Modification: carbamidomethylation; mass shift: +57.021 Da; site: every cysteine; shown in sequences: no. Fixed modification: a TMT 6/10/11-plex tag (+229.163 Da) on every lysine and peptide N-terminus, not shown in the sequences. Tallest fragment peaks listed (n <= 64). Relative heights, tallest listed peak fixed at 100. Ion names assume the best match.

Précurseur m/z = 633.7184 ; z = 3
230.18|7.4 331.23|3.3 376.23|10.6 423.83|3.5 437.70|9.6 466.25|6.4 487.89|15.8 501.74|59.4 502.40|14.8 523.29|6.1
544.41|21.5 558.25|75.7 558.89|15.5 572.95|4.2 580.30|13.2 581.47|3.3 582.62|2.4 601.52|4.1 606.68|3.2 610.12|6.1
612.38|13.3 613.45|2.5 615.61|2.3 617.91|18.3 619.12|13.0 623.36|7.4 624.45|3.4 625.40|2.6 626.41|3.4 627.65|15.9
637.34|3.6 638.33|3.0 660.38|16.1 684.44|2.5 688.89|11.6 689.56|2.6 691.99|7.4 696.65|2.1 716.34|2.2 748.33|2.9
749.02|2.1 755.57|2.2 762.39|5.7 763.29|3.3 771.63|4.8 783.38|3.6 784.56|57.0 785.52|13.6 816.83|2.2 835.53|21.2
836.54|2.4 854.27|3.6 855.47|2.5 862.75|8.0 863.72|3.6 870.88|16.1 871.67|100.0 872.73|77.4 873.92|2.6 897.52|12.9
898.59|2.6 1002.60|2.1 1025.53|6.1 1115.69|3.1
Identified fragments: b6++ = 558.25, b5++ = 501.74, y5+ = 784.56, b8++ = 660.38, precursor-H2O+++ = 627.65, y5+ 13C = 785.52, y3+ = 580.30, y6+ = 897.52, b9++ = 688.89, y1+ = 376.23, b3++ = 437.70, y9++ = 691.99, y8+ = 1025.53, y2+ = 523.29, b10++ = 762.39, y4+ = 637.34, y3+ 13C = 581.47, b1+ = 331.23, b6+ = 1115.69, y6+ 13C = 898.59, b5+ = 1002.60
Match: TWKGAIFGGFK (confidence 0.99)
Calculated monoisotopic mass: 1898.1387 Da; Precursor error: -2.8 ppm; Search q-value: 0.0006; Precursor neutral mass: 1898.133 Da; Residues whose order the peaks leave open: G4-A5

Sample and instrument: In terms of species, the sample is from Rattus norvegicus. Sample conditions: strain: Han Wistar (RjHan:WI); time: 12 weeks on diet; diet: CDAA and CSAA animals mixed in one TMT plex. Cleaved with trypsin. Instrument and fragmentation method: Orbitrap Fusion Lumos, CID. The fragment scans are low resolution (about ±0.5 m/z).